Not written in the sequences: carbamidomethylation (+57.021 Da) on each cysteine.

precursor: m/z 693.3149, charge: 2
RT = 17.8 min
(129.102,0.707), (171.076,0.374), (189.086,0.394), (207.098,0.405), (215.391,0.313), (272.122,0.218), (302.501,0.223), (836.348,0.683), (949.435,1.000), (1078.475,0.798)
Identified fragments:
m/z 189.086: y2-18
m/z 207.098: y2
m/z 836.348: b8
m/z 949.435: b9
m/z 1078.475: b10
Proposed sequence: KSSCNTSAIETST
Probability correct: 0.90
Modified residues: only the fixed ones
Calculated monoisotopic mass: 1384.6140 Da
Mass error: +0.9 ppm
Matched intensity: 64%
Bonds covered: 4 of 12
From protein: T-complex protein 11-like protein 1 (A0A7M7LQU4)
Measured neutral mass: 1384.615 Da
Residues whose order the peaks leave open: K1-A8, S12-T13

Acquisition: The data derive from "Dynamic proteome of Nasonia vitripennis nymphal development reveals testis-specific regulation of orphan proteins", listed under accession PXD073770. Sample source (organism): Nasonia vitripennis. Cleaved with trypsin. The instrument in this experiment was Q Exactive HF.